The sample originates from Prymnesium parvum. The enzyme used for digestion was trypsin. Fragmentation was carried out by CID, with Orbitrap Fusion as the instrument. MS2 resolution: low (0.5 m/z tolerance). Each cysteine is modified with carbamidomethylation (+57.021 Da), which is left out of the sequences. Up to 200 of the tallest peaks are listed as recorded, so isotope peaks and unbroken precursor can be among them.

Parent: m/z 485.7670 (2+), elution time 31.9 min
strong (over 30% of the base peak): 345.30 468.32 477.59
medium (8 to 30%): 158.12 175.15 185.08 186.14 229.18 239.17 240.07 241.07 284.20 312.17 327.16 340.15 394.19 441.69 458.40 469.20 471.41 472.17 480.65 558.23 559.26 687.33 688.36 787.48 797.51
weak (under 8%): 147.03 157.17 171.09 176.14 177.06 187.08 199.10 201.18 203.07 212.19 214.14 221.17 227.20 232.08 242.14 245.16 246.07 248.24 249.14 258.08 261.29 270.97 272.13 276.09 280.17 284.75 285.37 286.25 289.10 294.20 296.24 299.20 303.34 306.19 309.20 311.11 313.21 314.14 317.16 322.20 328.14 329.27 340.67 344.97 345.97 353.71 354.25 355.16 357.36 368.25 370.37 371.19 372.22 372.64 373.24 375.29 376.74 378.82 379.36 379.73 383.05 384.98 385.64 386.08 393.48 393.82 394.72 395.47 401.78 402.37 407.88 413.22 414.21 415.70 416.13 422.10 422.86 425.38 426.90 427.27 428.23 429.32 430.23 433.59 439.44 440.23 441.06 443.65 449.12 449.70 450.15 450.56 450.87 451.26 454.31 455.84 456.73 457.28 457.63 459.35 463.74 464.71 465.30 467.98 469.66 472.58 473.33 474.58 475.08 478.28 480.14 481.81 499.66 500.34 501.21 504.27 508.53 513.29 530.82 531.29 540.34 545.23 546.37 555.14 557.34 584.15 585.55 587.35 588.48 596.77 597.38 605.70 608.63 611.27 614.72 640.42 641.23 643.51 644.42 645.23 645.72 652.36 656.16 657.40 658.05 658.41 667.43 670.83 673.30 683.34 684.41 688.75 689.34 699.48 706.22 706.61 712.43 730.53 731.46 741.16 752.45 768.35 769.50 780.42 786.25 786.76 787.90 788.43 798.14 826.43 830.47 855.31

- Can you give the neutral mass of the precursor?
  Computed: 969.519 Da. Method: (m/z − 1.00728) × 2.

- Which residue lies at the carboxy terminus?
  Residue: arginine (R).

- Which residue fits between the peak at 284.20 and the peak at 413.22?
  The peaks are 129.02 apart, matching glutamate (E) with residue mass 129.04.

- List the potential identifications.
  ALVESPGAAR (0.99)

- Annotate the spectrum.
  158.12 [y1-NH3] | 175.15 [y1] | 185.08 [b2] | 229.18 [y2-NH3] | 284.20 [b3] | 317.16 [y3] | 394.19 [y8++] | 413.22 [b4] | 471.41 [y5] | 477.59 [parent-NH3++] | 500.34 [b5] | 558.23 [y6] | 597.38 [b6] | 687.33 [y7]

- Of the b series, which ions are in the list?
  b2, b3, b4, b5 and b6.

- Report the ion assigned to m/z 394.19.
  That's y8++ at m/z 394.19, in other words the last 8 residues (VESPGAAR), charge 2+.